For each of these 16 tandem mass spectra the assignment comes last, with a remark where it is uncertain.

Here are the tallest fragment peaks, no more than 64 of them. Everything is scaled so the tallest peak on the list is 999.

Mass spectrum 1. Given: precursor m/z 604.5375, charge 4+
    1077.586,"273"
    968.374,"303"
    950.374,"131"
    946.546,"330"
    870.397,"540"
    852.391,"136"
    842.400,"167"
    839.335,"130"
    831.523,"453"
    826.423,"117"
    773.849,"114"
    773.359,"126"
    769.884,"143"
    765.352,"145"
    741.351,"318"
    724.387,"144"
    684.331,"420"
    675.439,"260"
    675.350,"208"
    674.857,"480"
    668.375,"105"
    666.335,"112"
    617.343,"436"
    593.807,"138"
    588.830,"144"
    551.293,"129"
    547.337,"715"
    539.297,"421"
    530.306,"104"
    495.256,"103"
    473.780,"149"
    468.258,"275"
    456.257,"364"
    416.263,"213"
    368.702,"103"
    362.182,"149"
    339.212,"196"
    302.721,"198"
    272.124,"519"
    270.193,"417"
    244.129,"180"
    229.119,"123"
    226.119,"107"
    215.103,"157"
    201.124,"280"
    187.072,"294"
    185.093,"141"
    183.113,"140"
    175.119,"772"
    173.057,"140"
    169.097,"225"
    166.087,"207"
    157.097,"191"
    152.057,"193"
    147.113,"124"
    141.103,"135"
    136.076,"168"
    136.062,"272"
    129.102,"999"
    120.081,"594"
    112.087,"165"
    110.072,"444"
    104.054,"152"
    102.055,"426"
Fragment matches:
129.102 int GV-CO
175.119 y1
547.337 y4
120.081 F immonium
870.397 b8-H3PO4
272.124 int VDG
674.857 y12++
831.523 y7
617.343 y11++
102.055 E immonium
539.297 y9++
684.331 b6-H3PO4
270.193 b2
946.546 y8
741.351 b7-H3PO4
968.374 b8
187.072 int GE
201.124 int EV-CO
468.258 b4-H3PO4
1077.586 y9
675.439 y5
416.263 y7++
339.212 b3-H3PO4
157.097 int GV
112.087 R-NH3 immonium
215.103 int VD
104.054 M immonium
473.780 y8++
588.830 y10++
724.387 y13++
173.057 int DG
183.113 y4+++
950.374 b8-H2O
839.335 b7
229.119 int EV
666.335 y12-NH3++
530.306 y4-NH3
Hits:
  RIS(ph)ETDGEVDGVMDGVKPFKR [90%]
  RISET(ph)DGEVDGVMDGVKPFKR [5%]
Same sequence; the site is what is uncertain.
Mass error: -3.8 ppm

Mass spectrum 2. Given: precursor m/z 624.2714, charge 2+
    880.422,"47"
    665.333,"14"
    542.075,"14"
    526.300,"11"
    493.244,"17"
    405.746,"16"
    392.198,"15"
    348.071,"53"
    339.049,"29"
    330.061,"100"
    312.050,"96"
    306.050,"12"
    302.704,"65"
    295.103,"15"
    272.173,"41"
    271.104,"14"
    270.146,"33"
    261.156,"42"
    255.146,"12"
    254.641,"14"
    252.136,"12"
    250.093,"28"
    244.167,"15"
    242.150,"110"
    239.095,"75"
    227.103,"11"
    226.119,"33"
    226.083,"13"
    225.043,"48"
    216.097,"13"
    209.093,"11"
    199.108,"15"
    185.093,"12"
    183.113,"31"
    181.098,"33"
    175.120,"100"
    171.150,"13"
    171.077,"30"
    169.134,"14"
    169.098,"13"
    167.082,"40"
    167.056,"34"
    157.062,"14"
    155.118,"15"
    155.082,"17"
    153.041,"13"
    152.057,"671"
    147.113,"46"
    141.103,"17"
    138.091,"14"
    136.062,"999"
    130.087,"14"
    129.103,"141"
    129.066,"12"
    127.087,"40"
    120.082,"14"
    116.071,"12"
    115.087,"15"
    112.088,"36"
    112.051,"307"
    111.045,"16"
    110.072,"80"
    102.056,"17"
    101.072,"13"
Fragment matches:
129.103 y1-H2O
880.422 y8
147.113 y1
261.156 y2
270.146 b3-H3PO4
493.244 y4
392.198 y3
665.333 y6
157.062 b2-H3PO4
130.087 y1-NH3
Hits:
  SS(ph)ITNTATMNK [50%]
  S(ph)SITNTATMNK [40%]
Same sequence; the site is what is uncertain.

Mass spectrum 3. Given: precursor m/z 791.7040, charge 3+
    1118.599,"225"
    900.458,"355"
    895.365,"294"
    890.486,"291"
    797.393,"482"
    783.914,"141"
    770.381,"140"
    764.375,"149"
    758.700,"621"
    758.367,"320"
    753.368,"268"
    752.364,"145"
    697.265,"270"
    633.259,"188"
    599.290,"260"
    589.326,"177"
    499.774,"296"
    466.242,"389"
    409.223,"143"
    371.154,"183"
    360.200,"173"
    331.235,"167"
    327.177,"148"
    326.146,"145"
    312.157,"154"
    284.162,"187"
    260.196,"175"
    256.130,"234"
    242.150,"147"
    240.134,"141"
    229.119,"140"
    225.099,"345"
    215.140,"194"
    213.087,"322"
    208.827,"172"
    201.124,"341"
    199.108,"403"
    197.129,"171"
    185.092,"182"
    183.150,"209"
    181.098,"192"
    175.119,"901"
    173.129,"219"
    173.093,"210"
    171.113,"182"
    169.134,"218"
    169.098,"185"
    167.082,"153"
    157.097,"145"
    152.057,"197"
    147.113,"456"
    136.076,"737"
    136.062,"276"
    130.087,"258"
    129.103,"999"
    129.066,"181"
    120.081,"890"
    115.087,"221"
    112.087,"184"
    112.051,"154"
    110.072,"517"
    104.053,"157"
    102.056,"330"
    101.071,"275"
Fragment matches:
175.119 y1
120.081 F immonium
136.076 Y immonium
101.071 Q immonium
753.368 y6-NH3
256.130 b3
169.098 b2
112.087 R-NH3 immonium
104.053 M immonium
312.157 y5++
752.364 b8
409.223 y3
770.381 y6
Hits:
  APSPSPSQQAS(ph)LLMQFVDYAR [50%]
  APSPS(ph)PSQQASLLMQFVDYAR [5%]
  something else [45%]
Same sequence; the site is what is uncertain.

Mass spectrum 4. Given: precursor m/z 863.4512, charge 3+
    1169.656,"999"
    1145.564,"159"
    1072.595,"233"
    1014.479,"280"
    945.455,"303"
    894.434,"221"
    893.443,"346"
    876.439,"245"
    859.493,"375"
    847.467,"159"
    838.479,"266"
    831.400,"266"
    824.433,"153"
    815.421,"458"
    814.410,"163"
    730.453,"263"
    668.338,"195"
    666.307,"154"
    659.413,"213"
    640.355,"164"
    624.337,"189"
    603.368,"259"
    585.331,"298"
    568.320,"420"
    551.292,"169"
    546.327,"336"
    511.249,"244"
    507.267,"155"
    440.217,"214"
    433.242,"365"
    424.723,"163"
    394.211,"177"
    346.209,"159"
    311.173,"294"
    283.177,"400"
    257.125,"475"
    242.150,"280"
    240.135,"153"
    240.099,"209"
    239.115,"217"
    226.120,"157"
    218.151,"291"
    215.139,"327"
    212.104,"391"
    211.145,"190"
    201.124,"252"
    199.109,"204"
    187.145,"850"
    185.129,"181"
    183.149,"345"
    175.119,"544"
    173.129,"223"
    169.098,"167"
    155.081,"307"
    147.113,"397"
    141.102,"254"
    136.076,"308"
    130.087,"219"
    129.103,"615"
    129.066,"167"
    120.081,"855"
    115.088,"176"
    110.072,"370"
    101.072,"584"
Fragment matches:
1169.656 y13
187.145 a2
129.103 y1-H2O
101.072 Q immonium
568.320 b6-H3PO4
147.113 y1
212.104 int PGG
859.493 y9
433.242 y5
546.327 y6
215.139 b2
945.455 b9-H2O
585.331 y13++
311.173 int PGGV
218.151 y2
242.150 int LGA
730.453 y8
201.124 y2-NH3
876.439 b8
1072.595 y12
130.087 y1-NH3
440.217 int PGGVE
659.413 y7
640.355 y14-H2O++
346.209 y4
1145.564 b11-H2O
666.307 b6
Hits:
  TLGARS(ph)PLSSLQQPGGVEALLSGAAK [95%]
Mass error: -2.1 ppm

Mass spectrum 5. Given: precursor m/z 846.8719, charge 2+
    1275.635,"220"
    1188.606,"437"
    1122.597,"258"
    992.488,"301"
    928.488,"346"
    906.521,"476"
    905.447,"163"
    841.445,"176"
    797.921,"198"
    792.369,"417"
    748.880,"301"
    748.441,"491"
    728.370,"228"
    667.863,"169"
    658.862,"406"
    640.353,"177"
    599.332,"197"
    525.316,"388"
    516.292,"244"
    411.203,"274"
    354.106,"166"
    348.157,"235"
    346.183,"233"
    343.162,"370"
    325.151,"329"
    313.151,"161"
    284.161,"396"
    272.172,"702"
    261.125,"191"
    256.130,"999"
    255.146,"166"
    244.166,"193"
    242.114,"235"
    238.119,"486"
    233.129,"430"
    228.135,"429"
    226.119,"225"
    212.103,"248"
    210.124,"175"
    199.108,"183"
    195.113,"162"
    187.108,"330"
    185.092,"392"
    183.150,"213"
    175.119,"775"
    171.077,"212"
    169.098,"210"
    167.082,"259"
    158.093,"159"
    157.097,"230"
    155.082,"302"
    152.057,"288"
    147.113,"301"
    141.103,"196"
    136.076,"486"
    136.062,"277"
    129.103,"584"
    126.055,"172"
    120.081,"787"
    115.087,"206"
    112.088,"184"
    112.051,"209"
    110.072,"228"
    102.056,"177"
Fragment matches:
256.130 b3-H2O
175.119 y1
136.076 Y immonium
1188.606 y11-CH4SO
228.135 int GLG
792.369 y7
343.162 b4-H3PO4
928.488 y9-CH4SO
992.488 y9
516.292 y5
348.157 int PYS
346.183 y3
728.370 y7-CH4SO
112.088 R-NH3 immonium
102.056 E immonium
354.106 int SVS(ph)
905.447 y8
158.093 y1-NH3
Hits:
  SSVS(ph)PYSLEM(ox)GLGNR [40%]
  S(ph)SVSPYSLEM(ox)GLGNR [30%]
  SS(ph)VSPYSLEM(ox)GLGNR [25%]
Same sequence; the site is what is uncertain.

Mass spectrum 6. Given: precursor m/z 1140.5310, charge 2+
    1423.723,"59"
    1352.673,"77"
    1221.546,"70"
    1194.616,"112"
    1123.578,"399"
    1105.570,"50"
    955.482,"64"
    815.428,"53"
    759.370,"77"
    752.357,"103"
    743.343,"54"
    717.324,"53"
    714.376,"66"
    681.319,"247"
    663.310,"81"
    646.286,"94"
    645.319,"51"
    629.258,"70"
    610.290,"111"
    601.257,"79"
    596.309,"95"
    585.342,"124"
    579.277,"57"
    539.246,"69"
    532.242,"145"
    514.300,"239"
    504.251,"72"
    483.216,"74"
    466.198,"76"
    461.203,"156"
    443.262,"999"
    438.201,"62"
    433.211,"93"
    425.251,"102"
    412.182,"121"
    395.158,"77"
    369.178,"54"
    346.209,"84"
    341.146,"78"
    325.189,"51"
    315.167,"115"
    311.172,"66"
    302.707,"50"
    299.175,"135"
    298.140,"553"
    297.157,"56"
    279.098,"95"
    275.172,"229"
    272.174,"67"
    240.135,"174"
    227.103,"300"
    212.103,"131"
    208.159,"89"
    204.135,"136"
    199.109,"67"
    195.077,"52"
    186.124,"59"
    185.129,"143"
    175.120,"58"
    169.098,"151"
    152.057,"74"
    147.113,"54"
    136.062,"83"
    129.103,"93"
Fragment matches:
443.262 y5
298.140 int PEA
1123.578 y13-H3PO4
227.103 int PE
514.300 y6
275.172 y3
240.135 int AAP
461.203 int PEAY
169.098 int AP
532.242 int PEAYA
185.129 b2
204.135 y2
299.175 b3
212.103 int NP
585.342 y7
412.182 int ANPE
1194.616 y14-H3PO4
596.309 b6
129.103 y1-H2O
346.209 y4
341.146 int NPE
759.370 b7
1352.673 y16-H3PO4
1221.546 y13
199.109 int PE-CO
714.376 y8
311.172 int AAPA
955.482 y11-H3PO4
186.124 y2-H2O
1423.723 y17-H3PO4
579.277 b6-NH3
297.157 int PAAG
147.113 y1
369.178 int EAAP
815.428 y9
717.324 y16-NH3++
Hits:
  IANPEAYASAAPAAS(ph)TEAAPAAGK [95%]
Mass error: +0.1 ppm

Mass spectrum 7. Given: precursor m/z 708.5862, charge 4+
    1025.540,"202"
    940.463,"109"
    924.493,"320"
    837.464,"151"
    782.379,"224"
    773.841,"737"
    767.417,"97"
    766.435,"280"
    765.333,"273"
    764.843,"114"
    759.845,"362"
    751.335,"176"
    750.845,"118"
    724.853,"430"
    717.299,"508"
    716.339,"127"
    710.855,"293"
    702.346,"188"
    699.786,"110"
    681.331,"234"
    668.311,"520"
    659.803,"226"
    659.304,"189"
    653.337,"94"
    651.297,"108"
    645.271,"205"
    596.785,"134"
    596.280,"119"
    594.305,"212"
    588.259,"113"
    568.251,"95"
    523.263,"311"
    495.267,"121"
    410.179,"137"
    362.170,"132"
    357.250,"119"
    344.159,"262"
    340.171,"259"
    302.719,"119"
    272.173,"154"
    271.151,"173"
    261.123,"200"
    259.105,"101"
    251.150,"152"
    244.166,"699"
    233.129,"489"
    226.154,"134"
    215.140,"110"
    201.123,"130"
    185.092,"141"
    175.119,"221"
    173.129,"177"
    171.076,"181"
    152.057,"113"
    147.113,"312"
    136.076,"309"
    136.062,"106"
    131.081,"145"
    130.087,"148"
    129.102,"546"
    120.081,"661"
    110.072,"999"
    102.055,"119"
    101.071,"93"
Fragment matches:
110.072 H immonium
773.841 b15++
244.166 y2
129.102 y1-H2O
668.311 b14-H3PO4++
717.299 b14++
233.129 int PY-CO
724.853 b15-H3PO4++
924.493 y9
147.113 y1
136.076 Y immonium
765.333 b15-NH3++
344.159 int AGNT
340.171 b3-H3PO4
645.271 b12++
1025.540 y10
261.123 int PY
271.151 b2
251.150 int HL
837.464 y8
130.087 y1-NH3
410.179 int GTNH
226.154 y2-H2O
596.785 b12-H3PO4++ isotope
362.170 int PYT
596.280 b12-H3PO4++
357.250 y3
764.843 b15-H2O++
588.259 b11++
215.140 int TI
940.463 b10-H3PO4
259.105 int NSG
Hits:
  RNS(ph)GGTIGTNHNSGLPYTSAGNTHLPK [55%]
  RNSGGT(ph)IGTNHNSGLPYTSAGNTHLPK [35%]
  RNSGGTIGT(ph)NHNSGLPYTSAGNTHLPK [5%]
Same sequence; the site is what is uncertain.

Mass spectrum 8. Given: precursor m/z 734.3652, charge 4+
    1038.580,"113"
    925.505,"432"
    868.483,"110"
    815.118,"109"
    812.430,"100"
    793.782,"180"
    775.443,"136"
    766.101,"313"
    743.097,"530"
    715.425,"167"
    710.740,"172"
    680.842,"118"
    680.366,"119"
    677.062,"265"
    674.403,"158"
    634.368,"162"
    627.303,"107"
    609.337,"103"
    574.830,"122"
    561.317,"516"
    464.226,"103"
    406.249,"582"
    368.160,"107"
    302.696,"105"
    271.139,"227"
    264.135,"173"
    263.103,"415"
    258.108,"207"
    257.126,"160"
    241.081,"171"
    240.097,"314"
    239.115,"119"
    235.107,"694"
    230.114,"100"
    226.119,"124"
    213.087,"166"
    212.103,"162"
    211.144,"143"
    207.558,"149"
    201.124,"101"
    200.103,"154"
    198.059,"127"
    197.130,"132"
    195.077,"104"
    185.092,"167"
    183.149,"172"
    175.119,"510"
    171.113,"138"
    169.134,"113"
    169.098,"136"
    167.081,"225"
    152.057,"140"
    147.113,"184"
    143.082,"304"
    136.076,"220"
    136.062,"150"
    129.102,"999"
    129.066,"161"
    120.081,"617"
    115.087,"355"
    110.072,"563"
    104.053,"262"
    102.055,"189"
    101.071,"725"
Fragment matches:
235.107 a2
120.081 F immonium
406.249 y7++
743.097 y21+++
175.119 y1
263.103 b2
677.062 y19+++
104.053 M immonium
710.740 y20+++
715.425 y13++
Hits:
  DFMM(ox)S(ph)PTGSVISRPPLPVDANRPVVR [65%]
  DFMM(ox)SPTGS(ph)VISRPPLPVDANRPVVR [10%]
  DFMM(ox)SPTGSVIS(ph)RPPLPVDANRPVVR [5%]
  DFMM(ox)SPT(ph)GSVISRPPLPVDANRPVVR [5%]
Same sequence; the site is what is uncertain.

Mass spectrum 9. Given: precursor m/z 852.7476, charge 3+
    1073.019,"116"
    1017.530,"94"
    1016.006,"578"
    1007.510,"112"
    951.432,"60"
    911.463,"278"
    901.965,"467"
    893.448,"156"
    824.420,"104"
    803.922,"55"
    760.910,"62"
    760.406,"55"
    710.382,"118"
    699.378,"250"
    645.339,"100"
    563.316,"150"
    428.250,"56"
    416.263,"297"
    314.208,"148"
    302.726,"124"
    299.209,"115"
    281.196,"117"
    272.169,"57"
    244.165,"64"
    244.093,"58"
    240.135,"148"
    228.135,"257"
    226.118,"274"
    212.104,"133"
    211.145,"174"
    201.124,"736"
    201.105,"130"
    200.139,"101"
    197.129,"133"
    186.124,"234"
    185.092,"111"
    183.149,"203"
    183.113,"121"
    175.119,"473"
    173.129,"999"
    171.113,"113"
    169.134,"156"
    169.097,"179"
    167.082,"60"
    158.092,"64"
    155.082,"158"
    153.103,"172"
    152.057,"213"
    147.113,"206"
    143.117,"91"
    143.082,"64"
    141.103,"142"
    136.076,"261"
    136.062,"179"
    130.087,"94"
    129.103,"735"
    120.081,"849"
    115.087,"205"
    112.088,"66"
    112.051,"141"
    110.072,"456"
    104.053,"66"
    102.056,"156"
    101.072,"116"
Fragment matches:
173.129 a2
201.124 b2
1016.006 y18-H3PO4++
175.119 y1
901.965 y16-H3PO4++
110.072 H immonium
416.263 y3
699.378 y6
102.056 E immonium
314.208 b3
183.113 b2-H2O
101.072 Q immonium
1073.019 y19-H3PO4++
645.339 y11-H3PO4++
104.053 M immonium
112.088 R-NH3 immonium
158.092 y1-NH3
428.250 b4
Hits:
  SILNPMPSSEIHREVS(ph)PADQLR [90%]
Mass error: +0.2 ppm

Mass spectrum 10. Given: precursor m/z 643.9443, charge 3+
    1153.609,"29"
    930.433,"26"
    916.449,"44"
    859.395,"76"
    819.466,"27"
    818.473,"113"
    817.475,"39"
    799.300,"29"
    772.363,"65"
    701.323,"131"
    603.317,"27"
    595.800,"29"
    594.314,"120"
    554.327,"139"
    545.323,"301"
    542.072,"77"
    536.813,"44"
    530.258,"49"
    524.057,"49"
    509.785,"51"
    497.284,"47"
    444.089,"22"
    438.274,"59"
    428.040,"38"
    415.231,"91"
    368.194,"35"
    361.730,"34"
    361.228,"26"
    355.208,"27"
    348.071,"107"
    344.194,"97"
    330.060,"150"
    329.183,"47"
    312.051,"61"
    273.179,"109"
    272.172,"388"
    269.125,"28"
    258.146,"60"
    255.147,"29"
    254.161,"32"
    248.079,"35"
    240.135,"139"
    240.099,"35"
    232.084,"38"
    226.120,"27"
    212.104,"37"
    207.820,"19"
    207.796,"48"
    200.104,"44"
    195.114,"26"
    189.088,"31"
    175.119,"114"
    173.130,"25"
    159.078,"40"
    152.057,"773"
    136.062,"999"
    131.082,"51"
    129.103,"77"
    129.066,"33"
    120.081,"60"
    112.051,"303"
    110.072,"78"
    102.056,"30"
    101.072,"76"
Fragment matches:
240.135 b3-H2O
701.323 y8-H3PO4
344.194 y4-H3PO4
415.231 y5-H3PO4
129.103 y1-H2O
101.072 Q immonium
859.395 y10-H3PO4
772.363 y9-H3PO4
258.146 b3
530.258 y6-H3PO4
329.183 b4
102.056 E immonium
799.300 y8
930.433 y11-H3PO4
Hits:
  GSLAQTSEQASAGNDAAS(ph)GK [90%]
Mass error: -0.1 ppm

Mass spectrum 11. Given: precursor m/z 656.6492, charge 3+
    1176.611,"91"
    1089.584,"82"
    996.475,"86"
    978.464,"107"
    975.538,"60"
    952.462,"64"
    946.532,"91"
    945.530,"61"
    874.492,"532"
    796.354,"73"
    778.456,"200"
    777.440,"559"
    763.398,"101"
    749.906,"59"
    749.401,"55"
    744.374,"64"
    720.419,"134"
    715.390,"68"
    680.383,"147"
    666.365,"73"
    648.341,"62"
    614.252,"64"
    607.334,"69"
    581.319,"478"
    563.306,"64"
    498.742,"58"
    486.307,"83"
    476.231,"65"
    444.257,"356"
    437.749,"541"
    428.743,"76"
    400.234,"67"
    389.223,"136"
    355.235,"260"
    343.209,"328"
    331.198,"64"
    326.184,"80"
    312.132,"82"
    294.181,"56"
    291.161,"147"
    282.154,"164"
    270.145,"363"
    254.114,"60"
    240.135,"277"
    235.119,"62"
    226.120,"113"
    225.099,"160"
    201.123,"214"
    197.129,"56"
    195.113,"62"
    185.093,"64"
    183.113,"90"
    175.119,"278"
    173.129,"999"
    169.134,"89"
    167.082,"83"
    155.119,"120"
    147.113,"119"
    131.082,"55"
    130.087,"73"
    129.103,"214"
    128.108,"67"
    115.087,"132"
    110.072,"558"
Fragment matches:
173.129 a2
777.440 y7
110.072 H immonium
437.749 y8++
874.492 y8
581.319 y5
270.145 b3-H3PO4
444.257 y4
343.209 y3
175.119 y1
201.123 b2
282.154 y5-H2O++
225.099 int SH
680.383 y6
291.161 y5++
389.223 y7++
1176.611 y11
183.113 b2-H2O
169.134 int PV-CO
996.475 b10-H3PO4
1089.584 y10
312.132 int SSH
326.184 y3-NH3
428.743 y8-H2O++
744.374 y14++
563.306 y5-H2O
648.341 y12-H2O++
195.113 int PP
975.538 y9
498.742 b10-H3PO4++
197.129 int PV
294.181 int PPV
Hits:
  SIS(ph)LSSHSNTPPVHTPAR [85%]
  S(ph)ISLSSHSNTPPVHTPAR [5%]
Same sequence; the site is what is uncertain.
Mass error: -0.2 ppm

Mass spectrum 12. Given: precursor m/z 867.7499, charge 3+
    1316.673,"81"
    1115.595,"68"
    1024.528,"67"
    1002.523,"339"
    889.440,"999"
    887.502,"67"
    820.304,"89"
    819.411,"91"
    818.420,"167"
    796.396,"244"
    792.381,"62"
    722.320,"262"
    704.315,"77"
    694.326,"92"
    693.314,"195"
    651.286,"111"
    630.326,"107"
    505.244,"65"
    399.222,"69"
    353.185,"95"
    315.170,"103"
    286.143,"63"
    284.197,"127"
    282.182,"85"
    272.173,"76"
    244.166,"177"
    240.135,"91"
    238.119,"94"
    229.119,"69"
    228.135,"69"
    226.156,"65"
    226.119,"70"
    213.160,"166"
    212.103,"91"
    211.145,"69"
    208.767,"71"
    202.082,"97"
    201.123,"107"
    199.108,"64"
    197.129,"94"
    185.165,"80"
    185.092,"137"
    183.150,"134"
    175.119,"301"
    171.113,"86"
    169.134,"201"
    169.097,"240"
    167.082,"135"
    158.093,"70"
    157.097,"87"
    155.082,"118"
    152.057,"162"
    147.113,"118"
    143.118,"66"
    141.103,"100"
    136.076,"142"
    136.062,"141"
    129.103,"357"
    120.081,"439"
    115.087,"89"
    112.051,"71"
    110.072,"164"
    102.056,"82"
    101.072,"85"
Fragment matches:
889.440 y8
1002.523 y9
175.119 y1
722.320 b9-H3PO4
693.314 y6
110.072 H immonium
651.286 b8-H3PO4
353.185 int APSP
240.135 int AAP
820.304 b9
282.182 int PAI
102.056 E immonium
1316.673 y12
158.093 y1-NH3
1115.595 y10
505.244 y4
792.381 y7
Hits:
  GS(ph)HATSGAAPSPAISNILPVTSESNR [50%]
  GSHAT(ph)SGAAPSPAISNILPVTSESNR [20%]
  GSHATS(ph)GAAPSPAISNILPVTSESNR [20%]
Same sequence; the site is what is uncertain.

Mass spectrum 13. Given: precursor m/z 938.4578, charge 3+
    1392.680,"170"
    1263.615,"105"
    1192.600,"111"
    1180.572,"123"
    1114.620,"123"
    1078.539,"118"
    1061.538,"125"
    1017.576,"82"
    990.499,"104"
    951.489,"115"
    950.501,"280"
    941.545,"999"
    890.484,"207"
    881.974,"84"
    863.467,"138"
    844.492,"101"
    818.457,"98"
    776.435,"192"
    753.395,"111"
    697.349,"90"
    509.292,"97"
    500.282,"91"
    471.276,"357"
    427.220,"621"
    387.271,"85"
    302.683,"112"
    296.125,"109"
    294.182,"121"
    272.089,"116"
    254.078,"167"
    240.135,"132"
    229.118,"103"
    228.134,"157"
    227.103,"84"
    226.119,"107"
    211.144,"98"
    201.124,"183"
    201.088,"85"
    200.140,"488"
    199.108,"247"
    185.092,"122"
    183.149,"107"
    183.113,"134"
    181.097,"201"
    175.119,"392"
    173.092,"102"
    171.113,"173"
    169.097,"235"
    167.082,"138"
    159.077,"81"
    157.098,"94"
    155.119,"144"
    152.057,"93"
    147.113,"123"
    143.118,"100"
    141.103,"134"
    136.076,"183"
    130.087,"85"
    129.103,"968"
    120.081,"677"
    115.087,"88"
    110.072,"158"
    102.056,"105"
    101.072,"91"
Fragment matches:
200.140 a2
175.119 y1
950.501 y8
776.435 y6
136.076 Y immonium
1392.680 y12
228.134 b2
863.467 y7
1061.538 y9-NH3
1180.572 y22-H3PO4++
1078.539 y9
951.489 b9-H3PO4
1192.600 y10
1263.615 b11
102.056 E immonium
101.072 Q immonium
387.271 y3
Hits:
  NLKPGRS(ph)SETLSAEANQSSPYELVR [40%]
  NLKPGRSS(ph)ETLSAEANQSSPYELVR [40%]
  NLKPGRSSET(ph)LSAEANQSSPYELVR [10%]
  NLKPGRSSETLS(ph)AEANQSSPYELVR [5%]
Same sequence; the site is what is uncertain.

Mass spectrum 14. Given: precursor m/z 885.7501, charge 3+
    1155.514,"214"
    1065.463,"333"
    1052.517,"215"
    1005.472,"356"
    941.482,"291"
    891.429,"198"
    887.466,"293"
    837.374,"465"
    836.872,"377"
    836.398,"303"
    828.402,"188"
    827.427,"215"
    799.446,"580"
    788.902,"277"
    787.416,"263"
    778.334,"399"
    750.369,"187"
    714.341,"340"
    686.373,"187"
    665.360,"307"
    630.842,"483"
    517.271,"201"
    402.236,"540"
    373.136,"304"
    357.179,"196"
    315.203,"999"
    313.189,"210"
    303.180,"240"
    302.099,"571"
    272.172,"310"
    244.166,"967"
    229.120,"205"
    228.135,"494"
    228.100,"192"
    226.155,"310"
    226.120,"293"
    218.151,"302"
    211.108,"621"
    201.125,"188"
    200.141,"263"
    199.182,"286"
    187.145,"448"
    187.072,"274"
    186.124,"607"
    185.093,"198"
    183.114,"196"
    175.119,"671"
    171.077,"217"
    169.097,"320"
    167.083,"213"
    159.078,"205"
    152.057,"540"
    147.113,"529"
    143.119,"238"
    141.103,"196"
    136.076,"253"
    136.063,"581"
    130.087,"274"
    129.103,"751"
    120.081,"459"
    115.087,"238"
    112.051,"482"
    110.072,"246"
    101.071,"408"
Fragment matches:
315.203 y3
129.103 y1-H2O
211.108 b2-H2O
402.236 y4
147.113 y1
101.071 Q immonium
778.334 y7
1005.472 y9
714.341 y7-CH4SO
1065.463 b9
218.151 y2
130.087 y1-NH3
200.141 y2-H2O
827.427 y8-CH4SO
313.189 int PSK
229.120 b2
517.271 y5
891.429 y8
357.179 b3
201.125 a2
Hits:
  (ac)-SVQTS(ph)PSKQVTSGIQNLNM(ox)DSPAK [60%]
  (ac)-SVQTSPS(ph)KQVTSGIQNLNM(ox)DSPAK [15%]
  (ac)-SVQT(ph)SPSKQVTSGIQNLNM(ox)DSPAK [5%]
  something else [20%]
Same sequence; the site is what is uncertain.

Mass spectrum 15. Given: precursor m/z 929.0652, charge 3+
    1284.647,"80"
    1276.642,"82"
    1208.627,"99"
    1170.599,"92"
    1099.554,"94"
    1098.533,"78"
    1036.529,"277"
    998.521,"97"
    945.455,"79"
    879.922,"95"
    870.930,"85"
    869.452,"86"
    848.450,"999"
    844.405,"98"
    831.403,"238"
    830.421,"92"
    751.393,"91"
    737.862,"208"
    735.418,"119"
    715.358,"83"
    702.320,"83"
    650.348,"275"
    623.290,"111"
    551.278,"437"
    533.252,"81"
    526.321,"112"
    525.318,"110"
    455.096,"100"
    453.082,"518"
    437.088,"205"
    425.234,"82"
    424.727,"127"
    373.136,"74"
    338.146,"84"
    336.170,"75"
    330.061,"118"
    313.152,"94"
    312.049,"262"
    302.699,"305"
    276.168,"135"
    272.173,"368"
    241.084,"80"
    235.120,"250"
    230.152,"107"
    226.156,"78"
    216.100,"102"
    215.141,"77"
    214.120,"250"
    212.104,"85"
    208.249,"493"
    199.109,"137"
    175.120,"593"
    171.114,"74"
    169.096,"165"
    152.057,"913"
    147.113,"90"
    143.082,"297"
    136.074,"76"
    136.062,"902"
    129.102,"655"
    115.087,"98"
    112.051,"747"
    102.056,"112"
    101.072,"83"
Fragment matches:
848.450 y8
175.120 y1
551.278 y5
1036.529 y10
650.348 y6
737.862 y16-H3PO4++
276.168 y2
424.727 y8++
102.056 E immonium
230.152 b2
844.405 b8
751.393 y7
212.104 int PGG
715.358 b7
945.455 b9
373.136 int DGAE
Hits:
  TKDGAEIETST(ph)PGGSGT(ph)STPTVTSSTR [30%]
  TKDGAEIETST(ph)PGGS(ph)GTSTPTVTSSTR [30%]
  TKDGAEIETS(ph)TPGGSGT(ph)STPTVTSSTR [10%]
  TKDGAEIETS(ph)TPGGS(ph)GTSTPTVTSSTR [10%]
  something else [20%]
Same sequence; the site is what is uncertain.

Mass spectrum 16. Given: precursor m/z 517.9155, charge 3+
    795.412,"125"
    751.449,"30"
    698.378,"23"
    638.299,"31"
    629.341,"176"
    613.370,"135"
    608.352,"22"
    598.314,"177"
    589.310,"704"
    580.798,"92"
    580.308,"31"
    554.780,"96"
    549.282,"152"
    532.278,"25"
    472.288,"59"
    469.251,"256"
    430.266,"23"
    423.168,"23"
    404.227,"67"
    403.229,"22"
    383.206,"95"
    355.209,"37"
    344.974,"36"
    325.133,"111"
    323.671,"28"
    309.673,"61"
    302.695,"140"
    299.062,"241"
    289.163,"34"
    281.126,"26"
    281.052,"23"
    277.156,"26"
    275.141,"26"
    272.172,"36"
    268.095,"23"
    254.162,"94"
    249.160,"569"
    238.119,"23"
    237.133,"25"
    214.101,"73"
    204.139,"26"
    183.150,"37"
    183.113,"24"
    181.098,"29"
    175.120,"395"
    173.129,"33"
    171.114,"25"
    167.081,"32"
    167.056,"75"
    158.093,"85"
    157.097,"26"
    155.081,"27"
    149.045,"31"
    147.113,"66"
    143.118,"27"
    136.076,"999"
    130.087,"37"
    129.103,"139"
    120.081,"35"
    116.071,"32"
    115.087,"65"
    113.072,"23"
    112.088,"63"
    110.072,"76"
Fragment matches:
136.076 Y immonium
589.310 y10-H3PO4++
249.160 a2
175.120 y1
629.341 y5
795.412 y7-H3PO4
383.206 int PRE
254.162 int PR
158.093 y1-NH3
404.227 y3
112.088 R-NH3 immonium
638.299 y10++
277.156 b2
Hits:
  YIPREPS(ph)PQQTR [99%]
Mass error: +0.3 ppm

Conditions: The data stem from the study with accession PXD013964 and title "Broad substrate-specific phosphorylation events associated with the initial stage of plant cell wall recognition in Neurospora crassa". Species: Neurospora crassa. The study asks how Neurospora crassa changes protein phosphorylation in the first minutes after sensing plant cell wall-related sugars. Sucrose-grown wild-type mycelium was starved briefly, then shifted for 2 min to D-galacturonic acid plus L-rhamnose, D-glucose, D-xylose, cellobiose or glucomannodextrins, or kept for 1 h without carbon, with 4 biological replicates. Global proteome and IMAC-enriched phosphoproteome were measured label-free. The sample was digested using trypsin. Data acquired on Q Exactive.